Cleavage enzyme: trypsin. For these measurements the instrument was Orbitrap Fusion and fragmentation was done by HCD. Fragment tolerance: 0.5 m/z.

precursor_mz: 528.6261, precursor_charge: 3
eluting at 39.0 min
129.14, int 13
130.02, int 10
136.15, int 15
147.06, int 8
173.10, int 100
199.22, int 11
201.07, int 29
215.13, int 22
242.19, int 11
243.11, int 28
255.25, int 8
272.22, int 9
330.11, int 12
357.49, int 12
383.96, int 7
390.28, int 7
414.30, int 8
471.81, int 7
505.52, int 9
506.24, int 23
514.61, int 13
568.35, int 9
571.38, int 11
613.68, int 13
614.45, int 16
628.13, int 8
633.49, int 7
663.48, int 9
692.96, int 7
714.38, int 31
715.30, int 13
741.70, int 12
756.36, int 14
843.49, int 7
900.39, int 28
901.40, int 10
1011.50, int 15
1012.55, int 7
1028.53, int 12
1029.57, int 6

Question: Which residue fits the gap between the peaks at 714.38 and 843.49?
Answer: The peaks are 129.11 apart, matching glutamate (E) with residue mass 129.04.

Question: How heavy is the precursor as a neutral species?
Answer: The neutral mass is 1582.856 Da, from (m/z − 1.00728) × 3.

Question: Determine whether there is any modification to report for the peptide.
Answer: No, there is none to report.

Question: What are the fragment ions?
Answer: 147.06 y1+; 390.28 y3+; 714.38 y6+; 843.49 y7+; 900.39 y8+; 1028.53 y9+; 514.61 y9++; 571.38 y10++; 628.13 y11++; 201.07 b2+; 330.11 b3+; 129.14 y1-H2O+; 1011.50 y9-NH3+; 173.10 a2+; 506.24 y9-NH3++ or y9-H2O++; 715.30 y6+ M+1; 901.40 y8+ M+1; 1012.55 y9-NH3+ M+1; 1029.57 y9+ M+1

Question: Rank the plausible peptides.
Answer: SLELIQGEPLNKDK (prob. 99%)